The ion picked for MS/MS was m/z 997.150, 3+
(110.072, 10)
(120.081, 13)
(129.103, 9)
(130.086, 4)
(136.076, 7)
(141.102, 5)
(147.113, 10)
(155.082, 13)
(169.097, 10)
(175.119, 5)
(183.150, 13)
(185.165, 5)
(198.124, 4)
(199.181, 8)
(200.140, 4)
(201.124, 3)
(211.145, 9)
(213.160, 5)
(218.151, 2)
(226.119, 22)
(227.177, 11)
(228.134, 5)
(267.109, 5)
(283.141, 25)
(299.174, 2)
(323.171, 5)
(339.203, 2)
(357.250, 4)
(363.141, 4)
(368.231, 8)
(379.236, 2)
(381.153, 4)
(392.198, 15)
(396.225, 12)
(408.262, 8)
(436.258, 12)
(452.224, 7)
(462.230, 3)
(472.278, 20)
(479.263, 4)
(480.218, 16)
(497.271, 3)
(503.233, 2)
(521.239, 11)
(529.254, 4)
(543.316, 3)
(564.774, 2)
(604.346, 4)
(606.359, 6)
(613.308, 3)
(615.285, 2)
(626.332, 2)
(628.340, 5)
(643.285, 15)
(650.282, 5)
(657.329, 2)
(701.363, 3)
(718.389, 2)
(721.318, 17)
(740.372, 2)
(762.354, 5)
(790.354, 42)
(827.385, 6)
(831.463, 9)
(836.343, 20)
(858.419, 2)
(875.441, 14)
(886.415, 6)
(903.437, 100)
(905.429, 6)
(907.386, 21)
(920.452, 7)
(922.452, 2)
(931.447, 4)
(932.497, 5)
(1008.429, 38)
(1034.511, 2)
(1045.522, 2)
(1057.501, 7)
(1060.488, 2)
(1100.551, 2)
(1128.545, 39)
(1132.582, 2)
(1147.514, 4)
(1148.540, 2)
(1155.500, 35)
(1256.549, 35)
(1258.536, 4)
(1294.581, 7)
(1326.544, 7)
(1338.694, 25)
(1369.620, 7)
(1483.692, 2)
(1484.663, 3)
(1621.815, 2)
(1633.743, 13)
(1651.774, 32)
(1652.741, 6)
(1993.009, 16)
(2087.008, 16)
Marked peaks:
mz,ion
147.113,y1
218.151,y2
392.198,y3
521.239,y4
650.282,y5
721.318,y6
836.343,y7
907.386,y8
1008.429,y9
1155.500,y10
1256.549,y11
1369.620,y12
1483.692,y13
1651.774,y15
931.447,y17^2
2087.008,y20
1100.551,y21^2
267.109,b2
381.153,b3
480.218,b4
643.285,b5
790.354,b6
903.437,b7
452.224,b7^2
1057.501,b9
529.254,b9^2
1128.545,b10
564.774,b10^2
613.308,b11^2
1338.694,b12
129.103,y1-H2O
130.086,y1-NH3
200.140,y2-H2O
201.124,y2-NH3
503.233,y4-H2O
1633.743,y15-H2O
922.452,y17-H2O^2
363.141,b3-H2O
886.415,b7-NH3
615.285,a5
762.354,a6
875.441,a7
141.102,int(AP-CO)
155.082,int(PG)
169.097,int(AP)
183.150,int(LP-CO)
211.145,int(LP)
226.119,int(PGA)
228.134,int(NL)
283.141,int(PAN)
299.174,int(ANL)
323.171,int(PGAP)
339.203,int(LPGA)
379.236,int(APLP)
396.225,int(LPAN)
436.258,int(PGAPL)
497.271,int(PANLT)
606.359,int(PLPANL)
110.072,immonium H
120.081,immonium F
136.076,immonium Y
Candidate: HENVYFLPGAPLPANLTFTADAEEC(pam)AK
Reliability: strong
Monoisotopic mass: 2988.4328 Da
Taxon: Trypanosoma brucei
Order not shown by the fragments: H1-E2, P8-G9, P13-A14

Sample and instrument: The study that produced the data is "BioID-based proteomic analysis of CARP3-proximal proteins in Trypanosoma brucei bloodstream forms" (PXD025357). Sample source (organism): Trypanosoma brucei. Recorded for this sample: material: cells; time: bloodstream form. The protease here was trypsin. Note that the instrument was Q Exactive. Note that fragments of known charge are reported as if singly charged.